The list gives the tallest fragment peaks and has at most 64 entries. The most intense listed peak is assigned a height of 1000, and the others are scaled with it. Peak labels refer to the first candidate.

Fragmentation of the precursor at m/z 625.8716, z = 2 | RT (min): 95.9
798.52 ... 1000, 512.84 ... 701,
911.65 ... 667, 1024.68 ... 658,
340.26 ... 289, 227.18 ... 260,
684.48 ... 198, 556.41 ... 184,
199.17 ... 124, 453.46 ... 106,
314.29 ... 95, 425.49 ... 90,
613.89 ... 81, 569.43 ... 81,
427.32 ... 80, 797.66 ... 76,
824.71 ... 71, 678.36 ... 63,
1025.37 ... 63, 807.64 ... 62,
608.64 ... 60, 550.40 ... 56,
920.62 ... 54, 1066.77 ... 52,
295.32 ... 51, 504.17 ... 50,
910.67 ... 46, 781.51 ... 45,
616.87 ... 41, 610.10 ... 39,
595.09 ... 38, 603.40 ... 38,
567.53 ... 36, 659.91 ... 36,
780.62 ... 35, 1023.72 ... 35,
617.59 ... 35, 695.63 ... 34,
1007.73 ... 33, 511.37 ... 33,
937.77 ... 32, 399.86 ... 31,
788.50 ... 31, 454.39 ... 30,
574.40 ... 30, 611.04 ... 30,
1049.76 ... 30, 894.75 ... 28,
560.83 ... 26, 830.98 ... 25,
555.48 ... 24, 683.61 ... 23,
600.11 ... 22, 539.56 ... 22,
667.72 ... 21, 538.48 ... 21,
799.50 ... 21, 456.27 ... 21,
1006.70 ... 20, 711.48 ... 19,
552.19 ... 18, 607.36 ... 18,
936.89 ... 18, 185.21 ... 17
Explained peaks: 798.52 is y6, 512.84 is y8²⁺, 911.65 is y7, 1024.68 is y8, 340.26 is b3, 227.18 is b2, 684.48 is y5, 556.41 is y4, 199.17 is a2, 453.46 is b4, 314.29 is y2, 425.49 is a4, 569.43 is y9²⁺, 427.32 is y3, 824.71 is b7, 807.64 is b7-NH3, 550.40 is b5-NH3, 920.62 is b8-NH3, 1066.77 is b9, 781.51 is y6-NH3, 567.53 is b5, 695.63 is b6, 1007.73 is y8-NH3, 937.77 is b8, 399.86 is y6²⁺, 454.39 is b4+i, 1049.76 is b9-NH3, 538.48 is y4-H2O, 799.50 is y6+i, 1006.70 is y8-H2O, 185.21 is y1
Candidate sequences:
1. LLLLNQELER(+10.01), probability 99%
Chemical formula: C49[13C]6H97N11[15N]4O17
Protein match: Oligopeptidase F (NWMN_0870, A0A0H3KBV6)
Neutral mass: 1249.729 Da
Order not shown by the fragments: none

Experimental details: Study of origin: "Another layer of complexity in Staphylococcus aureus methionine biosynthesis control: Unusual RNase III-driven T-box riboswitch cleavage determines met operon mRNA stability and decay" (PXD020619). Sample from Staphylococcus aureus subsp. aureus str. Newman. Digestion enzyme: trypsin. Fragment ions were generated by CID. Low-resolution MS/MS; allow 0.5 m/z on fragment masses.